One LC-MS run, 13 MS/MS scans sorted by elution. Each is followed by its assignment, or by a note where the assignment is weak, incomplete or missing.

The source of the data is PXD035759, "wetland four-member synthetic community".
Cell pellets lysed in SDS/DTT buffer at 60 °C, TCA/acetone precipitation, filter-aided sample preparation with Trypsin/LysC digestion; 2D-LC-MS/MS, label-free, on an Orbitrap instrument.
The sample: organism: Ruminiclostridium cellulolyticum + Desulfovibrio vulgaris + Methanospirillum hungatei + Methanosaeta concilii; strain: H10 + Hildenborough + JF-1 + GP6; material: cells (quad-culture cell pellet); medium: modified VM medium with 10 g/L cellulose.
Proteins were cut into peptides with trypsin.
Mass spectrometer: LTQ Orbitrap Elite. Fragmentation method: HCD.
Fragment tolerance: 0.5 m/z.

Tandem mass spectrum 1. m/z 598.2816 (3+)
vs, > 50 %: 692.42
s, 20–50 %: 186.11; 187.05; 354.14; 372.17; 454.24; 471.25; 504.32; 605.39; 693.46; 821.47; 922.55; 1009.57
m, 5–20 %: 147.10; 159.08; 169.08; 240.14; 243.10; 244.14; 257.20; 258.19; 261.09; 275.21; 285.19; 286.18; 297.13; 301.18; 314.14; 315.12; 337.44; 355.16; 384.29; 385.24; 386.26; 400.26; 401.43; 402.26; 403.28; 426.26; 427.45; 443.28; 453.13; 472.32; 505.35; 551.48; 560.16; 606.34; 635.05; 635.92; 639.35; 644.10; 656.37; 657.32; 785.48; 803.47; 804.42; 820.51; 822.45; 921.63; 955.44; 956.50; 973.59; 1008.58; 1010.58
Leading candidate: ADGQVGQQSTQ(+0.98)STTQQK
Match probability: 55%
Next best: ADGQVGQ(+0.98)QSTQSTTQQK (25%); ADGQVGQQ(+0.98)STQSTTQQK (15%)
Measured neutral mass: 1791.823 Da
Peak annotations, assuming the first:
y1	147.10
a2	159.08
b2-H2O	169.08
y2-H2O	257.20
y2-NH3	258.19
y2	275.21
b4	372.17
y3	403.28
a5	443.28
b5-NH3	454.24
b5	471.25
b5 isotope	472.32
y4	504.32
b11 2+	551.48
y5	605.39
y5 isotope	606.34
b7-NH3	639.35
b7	656.37
y6	692.42
y6 isotope	693.46
y7-H2O	803.47
y7-H2O isotope	804.42
y7	821.47
y7 isotope	822.45
y8	922.55
y9	1009.57
y9 isotope	1010.58

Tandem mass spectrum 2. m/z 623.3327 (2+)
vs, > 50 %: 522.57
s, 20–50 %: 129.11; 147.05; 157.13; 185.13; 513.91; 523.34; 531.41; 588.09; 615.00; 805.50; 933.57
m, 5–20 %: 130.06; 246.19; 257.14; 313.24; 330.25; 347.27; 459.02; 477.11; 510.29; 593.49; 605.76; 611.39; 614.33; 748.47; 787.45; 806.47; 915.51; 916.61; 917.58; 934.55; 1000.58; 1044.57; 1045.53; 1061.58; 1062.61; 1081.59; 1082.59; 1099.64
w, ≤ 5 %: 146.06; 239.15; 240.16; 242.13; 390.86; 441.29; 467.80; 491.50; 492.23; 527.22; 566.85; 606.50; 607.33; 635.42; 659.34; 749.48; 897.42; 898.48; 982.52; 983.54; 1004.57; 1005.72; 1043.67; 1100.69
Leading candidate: ALQQGHTYTVK
Match probability: 99%
Precursor error: -0.4 ppm; Cleavages seen: 10 of 10; Measured neutral mass: 1244.651 Da
Peak annotations:
y1-H2O	129.11
y1	147.05
a2	157.13
b2	185.13
y2	246.19
b3	313.24
y3-NH3	330.25
y3	347.27
b4	441.29
y4	510.29
y9-H2O 2+	522.57
y9 2+	531.41
y10 2+	588.09
y5	611.39
p-H2O 2+	614.33
b6	635.42
y6	748.47
y6 isotope	749.48
y7-H2O	787.45
y7	805.50
y7 isotope	806.47
y8-H2O	915.51
y8	933.57
y8 isotope	934.55
b9-H2O	982.52
b9	1000.58
y9-NH3	1044.57
y9-NH3 isotope	1045.53
y9	1061.58
y9 isotope	1062.61
b10-H2O	1081.59
b10	1099.64
b10 isotope	1100.69

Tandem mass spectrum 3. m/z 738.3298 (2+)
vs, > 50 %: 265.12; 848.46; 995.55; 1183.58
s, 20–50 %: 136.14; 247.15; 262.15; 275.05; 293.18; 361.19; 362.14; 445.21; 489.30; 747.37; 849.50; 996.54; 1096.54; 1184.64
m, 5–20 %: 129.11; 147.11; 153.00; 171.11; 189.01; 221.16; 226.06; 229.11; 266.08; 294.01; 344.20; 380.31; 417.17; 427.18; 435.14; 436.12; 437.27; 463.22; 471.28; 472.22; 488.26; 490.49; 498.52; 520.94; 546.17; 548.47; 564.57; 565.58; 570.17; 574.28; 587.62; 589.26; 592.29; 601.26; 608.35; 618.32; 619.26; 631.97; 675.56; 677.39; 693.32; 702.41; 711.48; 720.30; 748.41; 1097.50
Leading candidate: EYSTFTQ(+0.98)EQVDK
Match probability: 95%
Precursor error: -0.9 ppm; Cleavages seen: 10 of 11; Measured neutral mass: 1474.645 Da
Peak annotations:
y1-H2O	129.11
Y immonium	136.14
y1	147.11
y2	262.15
a2	265.12
b2-H2O	275.05
b2	293.18
y3-NH3	344.20
y3	361.19
b3-H2O	362.14
b3	380.31
b4-H2O	463.22
y4-H2O	471.28
y4-NH3	472.22
y4	489.30
y8 2+	498.52
y10 2+	592.29
y5-NH3	601.26
y5	618.32
y6	747.37
y6 isotope	748.41
y7	848.46
y7 isotope	849.50
y8	995.55
y8 isotope	996.54
y9	1096.54
y10	1183.58
y10 isotope	1184.64

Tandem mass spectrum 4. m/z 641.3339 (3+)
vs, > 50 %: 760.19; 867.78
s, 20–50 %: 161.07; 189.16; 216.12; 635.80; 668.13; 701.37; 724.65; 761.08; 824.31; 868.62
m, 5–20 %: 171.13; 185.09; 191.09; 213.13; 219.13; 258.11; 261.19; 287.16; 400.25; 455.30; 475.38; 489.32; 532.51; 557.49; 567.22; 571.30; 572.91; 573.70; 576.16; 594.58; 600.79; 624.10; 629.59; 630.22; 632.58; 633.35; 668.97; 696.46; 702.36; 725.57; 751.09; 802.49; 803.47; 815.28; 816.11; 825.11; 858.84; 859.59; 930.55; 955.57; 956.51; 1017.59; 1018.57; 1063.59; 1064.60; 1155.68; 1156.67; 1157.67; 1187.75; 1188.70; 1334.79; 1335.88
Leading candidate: STSQAIFGLSKTPDQ(+0.98)VNK
Match probability: 90%
Next best: STSQAIFGLSKTPDQVN(+0.98)K (5%)
Precursor error: +0.3 ppm; Cleavages seen: 12 of 17; Measured neutral mass: 1920.980 Da
Peak annotations, assuming the first:
a2	161.07
b2-H2O	171.13
b2	189.16
b3-H2O	258.11
y2	261.19
b5	475.38
y4	489.32
b6-NH3	571.30
y11 2+	594.58
y12 2+	668.13
y6	701.37
y6 isotope	702.36
y13 2+	724.65
y14-H2O 2+	751.09
y14 2+	760.19
y7	802.49
y7 isotope	803.47
y15 2+	824.31
y16 2+	867.78
y8	930.55
y9	1017.59
y9 isotope	1018.57
y11	1187.75
y11 isotope	1188.70
y12	1334.79
y12 isotope	1335.88

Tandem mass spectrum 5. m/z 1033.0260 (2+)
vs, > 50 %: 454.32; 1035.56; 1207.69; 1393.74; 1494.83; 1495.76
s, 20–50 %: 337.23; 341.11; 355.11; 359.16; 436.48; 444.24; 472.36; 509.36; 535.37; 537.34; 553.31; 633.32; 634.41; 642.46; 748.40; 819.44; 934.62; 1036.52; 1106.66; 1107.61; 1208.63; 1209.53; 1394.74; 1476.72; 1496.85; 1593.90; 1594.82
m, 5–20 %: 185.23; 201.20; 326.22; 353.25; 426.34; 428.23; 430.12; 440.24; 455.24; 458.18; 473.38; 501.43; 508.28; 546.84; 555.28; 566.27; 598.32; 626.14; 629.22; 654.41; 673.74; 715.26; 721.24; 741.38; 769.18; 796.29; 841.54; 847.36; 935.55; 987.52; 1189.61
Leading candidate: LGTTVVTWTATDAN(+0.98)GNTITK
Match probability: 85%
Next best: LGTTVVTWTATDANGN(+0.98)TITK (15%)
Precursor error: -0.0 ppm; Cleavages seen: 10 of 19; Measured neutral mass: 2064.037 Da
Peak annotations, assuming the first:
b4-H2O	355.11
b5-H2O	454.32
b5-H2O isotope	455.24
b5	472.36
b6-H2O	553.31
y6	633.32
b7-H2O	654.41
y7	748.40
y8	819.44
y9	934.62
y9 isotope	935.55
y10	1035.56
y10 isotope	1036.52
y11	1106.66
y11 isotope	1107.61
y12-H2O	1189.61
y12	1207.69
y12 isotope	1208.63
y13	1393.74
y13 isotope	1394.74
y14-H2O	1476.72
y14	1494.83
y14 isotope	1495.76
y15	1593.90

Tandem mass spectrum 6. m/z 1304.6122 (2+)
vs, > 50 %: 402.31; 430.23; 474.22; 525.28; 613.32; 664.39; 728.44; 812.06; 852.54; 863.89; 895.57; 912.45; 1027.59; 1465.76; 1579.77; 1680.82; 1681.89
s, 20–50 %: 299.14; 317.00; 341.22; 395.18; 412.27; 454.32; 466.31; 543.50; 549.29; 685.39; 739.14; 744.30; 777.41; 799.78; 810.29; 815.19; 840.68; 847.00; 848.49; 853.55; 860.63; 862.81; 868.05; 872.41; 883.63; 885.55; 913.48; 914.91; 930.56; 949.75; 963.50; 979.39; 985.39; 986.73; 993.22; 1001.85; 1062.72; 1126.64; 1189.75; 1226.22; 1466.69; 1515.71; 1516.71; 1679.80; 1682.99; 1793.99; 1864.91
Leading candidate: LSGTALSNADVNGD(-18.01)GQVDALDFATM(+15.99)K
Match probability: 80%
Measured neutral mass: 2607.210 Da
Peak annotations:
b4-H2O	341.22
y3	395.18
b5-H2O	412.27
b5	430.23
y4	466.31
b6-H2O	525.28
b6	543.50
y5	613.32
y6	728.44
b8	744.30
y8	912.45
y8 isotope	913.48
b10	930.56
y9	1027.59
y10	1126.64
y14	1465.76
y14 isotope	1466.69
y15	1579.77
b18-NH3	1679.80
y17	1793.99
y18	1864.91

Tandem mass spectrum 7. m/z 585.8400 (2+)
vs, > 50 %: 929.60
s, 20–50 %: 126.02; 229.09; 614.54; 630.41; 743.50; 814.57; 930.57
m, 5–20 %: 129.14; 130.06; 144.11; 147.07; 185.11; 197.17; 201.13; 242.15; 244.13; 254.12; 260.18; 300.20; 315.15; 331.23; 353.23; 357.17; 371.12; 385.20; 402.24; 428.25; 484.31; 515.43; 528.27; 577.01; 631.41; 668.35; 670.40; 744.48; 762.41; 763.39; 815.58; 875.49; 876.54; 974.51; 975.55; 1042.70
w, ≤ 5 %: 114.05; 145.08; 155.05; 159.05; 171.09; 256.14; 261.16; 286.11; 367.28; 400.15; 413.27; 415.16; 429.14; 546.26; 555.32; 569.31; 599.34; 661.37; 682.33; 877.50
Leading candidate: GAIDALDIAALK
Match probability: 99%
Precursor error: -0.1 ppm; Cleavages seen: 10 of 11; Measured neutral mass: 1169.665 Da
Peak annotations:
b2	129.14
y1	147.07
b3	242.15
y2	260.18
y3	331.23
b4	357.17
a5	400.15
y4	402.24
b5	428.25
b5 isotope	429.14
y5	515.43
p-H2O 2+	577.01
y6	630.41
y6 isotope	631.41
y7	743.50
y7 isotope	744.48
y8	814.57
y8 isotope	815.58
y9	929.60
y9 isotope	930.57
y10	1042.70

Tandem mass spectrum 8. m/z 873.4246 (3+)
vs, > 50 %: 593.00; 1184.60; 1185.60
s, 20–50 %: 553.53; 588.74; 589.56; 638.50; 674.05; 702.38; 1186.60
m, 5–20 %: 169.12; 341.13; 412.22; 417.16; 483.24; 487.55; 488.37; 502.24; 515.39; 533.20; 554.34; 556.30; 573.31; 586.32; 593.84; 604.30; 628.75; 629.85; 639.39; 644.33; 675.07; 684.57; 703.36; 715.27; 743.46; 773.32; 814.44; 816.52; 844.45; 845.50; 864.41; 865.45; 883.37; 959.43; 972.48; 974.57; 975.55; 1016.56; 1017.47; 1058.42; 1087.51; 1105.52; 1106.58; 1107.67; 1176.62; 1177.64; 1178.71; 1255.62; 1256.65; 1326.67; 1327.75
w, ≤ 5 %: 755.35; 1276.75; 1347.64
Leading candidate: FGVSAAAPMAAM(+15.99)AVAAPAGDAAPAEEEK via the M+1 peak
Match probability: 70%
Next best: FGVSAAAPM(+15.99)AAMAVAAPAGDAAPAEEEK via the M+1 peak (20%)
Measured neutral mass: 2617.252 Da (M+1 peak)
Peak annotations, assuming the first:
b6-H2O	515.39
b6	533.20
b7-H2O	586.32
y12 2+	593.00
b7	604.30
y6	702.38
y6 isotope	703.36
y7-H2O	755.35
y7	773.32
b9-H2O	814.44
y8	844.45
y8 isotope	845.50
y9	959.43
b11	974.57
b11 isotope	975.55
y10	1016.56
y10 isotope	1017.47
y11	1087.51
y12	1184.60
y12 isotope	1185.60
y13	1255.62
y13 isotope	1256.65
y14	1326.67
y14 isotope	1327.75

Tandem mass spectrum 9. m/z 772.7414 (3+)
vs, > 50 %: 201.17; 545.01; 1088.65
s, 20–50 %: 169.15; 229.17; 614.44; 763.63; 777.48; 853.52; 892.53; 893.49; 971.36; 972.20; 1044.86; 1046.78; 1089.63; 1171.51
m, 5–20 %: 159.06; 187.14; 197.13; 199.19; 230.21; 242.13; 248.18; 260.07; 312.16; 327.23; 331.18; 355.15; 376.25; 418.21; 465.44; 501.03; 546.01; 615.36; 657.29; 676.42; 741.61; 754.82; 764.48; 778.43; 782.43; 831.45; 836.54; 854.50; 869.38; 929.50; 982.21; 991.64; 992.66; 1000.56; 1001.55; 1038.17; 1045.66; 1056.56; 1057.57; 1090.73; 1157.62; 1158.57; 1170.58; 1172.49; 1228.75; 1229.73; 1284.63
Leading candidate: DIFPVKVENN(+0.98)APVDYPVGITK
Match probability: 30%
Next best: DIFPVKVEN(+0.98)NAPVDYPVGITK (30%)
Measured neutral mass: 2315.202 Da
Peak annotations, assuming the first:
a2	201.17
b2	229.17
y2	248.18
b3	376.25
y4	418.21
y10 2+	545.01
y6	614.44
y6 isotope	615.36
y7	777.48
y7 isotope	778.43
y8	892.53
y8 isotope	893.49
y18 2+	971.36
y9	991.64
y9 isotope	992.66
y19 2+	1044.86
y10	1088.65
y10 isotope	1089.63
b10	1157.62
b11	1228.75
b11 isotope	1229.73

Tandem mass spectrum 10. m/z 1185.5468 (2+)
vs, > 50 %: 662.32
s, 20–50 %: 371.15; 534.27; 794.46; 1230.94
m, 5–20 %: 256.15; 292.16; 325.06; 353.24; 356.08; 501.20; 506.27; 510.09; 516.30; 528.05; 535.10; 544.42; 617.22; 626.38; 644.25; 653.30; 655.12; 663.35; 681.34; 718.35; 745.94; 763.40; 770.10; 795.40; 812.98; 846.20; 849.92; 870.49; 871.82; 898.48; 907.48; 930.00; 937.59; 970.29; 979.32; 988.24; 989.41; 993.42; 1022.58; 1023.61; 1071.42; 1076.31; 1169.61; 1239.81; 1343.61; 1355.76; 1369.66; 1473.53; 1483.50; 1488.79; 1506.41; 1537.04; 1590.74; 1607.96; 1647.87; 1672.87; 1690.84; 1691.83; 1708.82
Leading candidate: unknown
Measured neutral mass: 2369.079 Da

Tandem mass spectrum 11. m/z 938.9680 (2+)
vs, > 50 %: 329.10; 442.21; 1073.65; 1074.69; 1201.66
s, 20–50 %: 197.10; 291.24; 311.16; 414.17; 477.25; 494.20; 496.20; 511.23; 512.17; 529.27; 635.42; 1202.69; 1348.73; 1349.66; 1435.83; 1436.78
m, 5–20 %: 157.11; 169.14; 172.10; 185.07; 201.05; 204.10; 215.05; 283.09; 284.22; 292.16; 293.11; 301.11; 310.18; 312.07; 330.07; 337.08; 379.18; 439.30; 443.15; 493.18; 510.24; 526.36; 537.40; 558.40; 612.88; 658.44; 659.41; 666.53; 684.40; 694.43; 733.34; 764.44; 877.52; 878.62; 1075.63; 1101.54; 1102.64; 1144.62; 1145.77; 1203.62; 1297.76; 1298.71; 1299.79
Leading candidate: (+27.99)-EGNLSFGAPVLESASVSGK
Match probability: 85%
Precursor error: +0.0 ppm; Cleavages seen: 13 of 18; Measured neutral mass: 1875.921 Da
Peak annotations:
b2-H2O	197.10
y2	204.10
b2	215.05
y3	291.24
a3	301.11
b3-H2O	311.16
b3	329.10
a4	414.17
y9 2+	439.30
b4	442.21
b4 isotope	443.15
y5	477.25
b5-H2O	511.23
b5	529.27
y11 2+	537.40
y7	635.42
b7	733.34
y8	764.44
y9	877.52
y9 isotope	878.62
y11	1073.65
y11 isotope	1074.69
y12	1144.62
y13	1201.66
y13 isotope	1202.69
y14	1348.73
y14 isotope	1349.66
y15	1435.83
y15 isotope	1436.78

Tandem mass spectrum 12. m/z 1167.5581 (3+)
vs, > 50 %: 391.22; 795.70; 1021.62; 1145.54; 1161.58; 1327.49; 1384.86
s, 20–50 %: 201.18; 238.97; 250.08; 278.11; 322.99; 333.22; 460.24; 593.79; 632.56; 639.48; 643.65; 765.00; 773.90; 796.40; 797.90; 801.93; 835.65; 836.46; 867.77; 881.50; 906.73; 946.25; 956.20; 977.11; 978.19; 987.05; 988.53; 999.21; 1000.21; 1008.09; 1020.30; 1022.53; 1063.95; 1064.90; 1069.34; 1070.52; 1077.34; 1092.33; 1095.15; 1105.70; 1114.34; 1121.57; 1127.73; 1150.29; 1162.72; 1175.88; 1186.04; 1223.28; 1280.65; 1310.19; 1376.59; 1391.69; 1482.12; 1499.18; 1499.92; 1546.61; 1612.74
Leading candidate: NYILTQNGNIDKNNADM(+15.99)N(+0.98)GDGSIDAIDFSLLK
Match probability: 55%
Next best: NYILTQN(+0.98)GNIDKNNADM(+15.99)NGDGSIDAIDFSLLK (5%); NYILTQNGNIDKNNADM(+15.99)NGDGSIDAIDFSLLK via the M+1 peak (5%)
Measured neutral mass: 3499.652 Da
Peak annotations, assuming the first:
a2	250.08
b2	278.11
b3	391.22
y4	460.24
b14 2+	801.93
y7	835.65
y8	906.73
y28 3+	1000.21
y9	1021.62
y9 isotope	1022.53
y20 2+	1063.95
y21 2+	1127.73
p-H2O 3+	1161.58
y25 2+	1327.49
y26 2+	1384.86
y28 2+	1499.18

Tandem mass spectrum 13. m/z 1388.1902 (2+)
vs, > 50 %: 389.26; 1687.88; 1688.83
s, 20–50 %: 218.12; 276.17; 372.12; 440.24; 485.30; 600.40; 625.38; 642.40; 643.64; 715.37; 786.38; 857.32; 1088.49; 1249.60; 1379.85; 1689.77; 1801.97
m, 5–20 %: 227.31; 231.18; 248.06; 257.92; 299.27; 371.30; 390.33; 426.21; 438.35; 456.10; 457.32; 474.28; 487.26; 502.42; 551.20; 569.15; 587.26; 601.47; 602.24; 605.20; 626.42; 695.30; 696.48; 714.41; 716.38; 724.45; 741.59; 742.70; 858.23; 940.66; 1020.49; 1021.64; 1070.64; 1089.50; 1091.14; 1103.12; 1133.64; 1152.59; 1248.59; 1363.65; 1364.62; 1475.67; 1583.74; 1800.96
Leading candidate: QFLLGTVTDLPVQDDLYAADLD(-18.01)GDAK
Match probability: 60%
Next best: QFLLGTVTDLPVQDDLYAADLDGD(-18.01)AK (30%)
Measured neutral mass: 2774.366 Da
Peak annotations, assuming the first:
y2	218.12
a2	248.06
b2	276.17
b3-H2O	371.30
b3-NH3 or y4-H2O	372.12
b3	389.26
a4	474.28
b4-NH3	485.30
y5	487.26
b4	502.42
y6	600.40
b6-H2O	642.40
y7	715.37
y7 isotope	716.38
b7-H2O	741.59
y8	786.38
y9	857.32
y9 isotope	858.23
y10	1020.49
b10-H2O	1070.64
b10	1088.49
b10 isotope	1089.50
y11	1133.64
y12	1248.59
y13	1363.65
y16	1687.88
y16 isotope	1688.83
y17	1800.96